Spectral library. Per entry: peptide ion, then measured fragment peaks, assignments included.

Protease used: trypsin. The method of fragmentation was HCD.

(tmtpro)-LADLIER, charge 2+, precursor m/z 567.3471
102.055(6) immonium E
110.072(46)
112.087(10) immonium R-NH3
115.087(5)
116.071(12)
120.081(20)
136.076(12)
157.134(7)
158.092(14) y1-NH3
175.119(100) y1
176.160(4)
183.113(4)
185.128(4)
199.180(7)
201.123(5) internal DL-CO
215.139(7) internal IE-CO
227.697(5)
229.119(4) internal DL
230.171(20)
233.180(9)
243.134(9) internal IE
248.194(4)
252.098(4)
269.124(7)
276.215(5)
287.135(12) y2-NH3
300.155(10) internal ADL
304.162(5) y2
305.215(30) intact tag
322.241(7)
323.156(5)
323.225(9)
337.153(7)
388.288(10)
390.304(9) a1
400.219(6) y3-NH3
413.241(5) internal ADLI
417.245(5) y3
418.299(22) b1
451.321(19)
489.335(10) b2
513.302(5) y4-NH3
530.330(83) y4
604.319(4)
604.364(59) b3
612.323(4)
628.327(5) y5-NH3
645.353(7) y5
689.450(5) a4
716.393(7) y6
717.448(35) b4
758.473(4)
829.473(4)
830.526(5) b5
886.492(4)
904.516(8)
955.523(12)
959.534(11)
961.540(8)
972.549(26)
973.549(53)
976.558(57)
978.567(59)
1002.545(4)
Assignment confidence: 99%

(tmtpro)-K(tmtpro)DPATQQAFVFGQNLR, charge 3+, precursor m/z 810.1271
110.072(5)
120.081(11) immonium F
175.119(22) y1
199.181(7)
230.170(23)
232.177(4)
233.181(9)
288.203(4) y2
305.215(10) intact tag
323.225(8)
369.262(4) b1(2+)
385.220(6) y3-NH3
390.783(4)
420.242(4)
426.274(12)
426.776(100) b2(2+)
451.320(7)
496.823(10)
510.821(15) b4(2+)
552.339(7) b5-H2O(2+)
561.345(9) b5(2+)
577.381(4)
587.327(17) y5
611.376(6)
616.369(5) b6-H2O(2+)
625.374(16) b6(2+)
633.888(7)
670.377(4)
675.406(6)
689.404(23) b7(2+)
691.408(9)
692.408(19)
695.419(20)
717.368(5) y6-NH3
724.922(23) b8(2+)
734.395(31) y6
777.943(14)
782.546(6)
798.457(13) b9(2+)
804.451(5) p-NH3(3+)
833.463(20) y7
847.990(5) b10(2+)
852.544(12) b2
965.508(4)
980.532(29) y8
1051.570(29) y9
1126.106(4)
1127.614(4)
1134.117(7)
1134.617(18)
1136.122(16)
1162.605(5) y10-NH3
1179.629(18) y10
1290.665(4) y11-NH3
1307.688(12) y11
1408.736(13) y12
1458.776(6)
1461.808(9)
1462.810(10)
1559.802(9) y14-NH3
1576.826(84) y14
1691.854(7) y15
2114.111(6)
2118.127(5)
Assignment confidence: 99%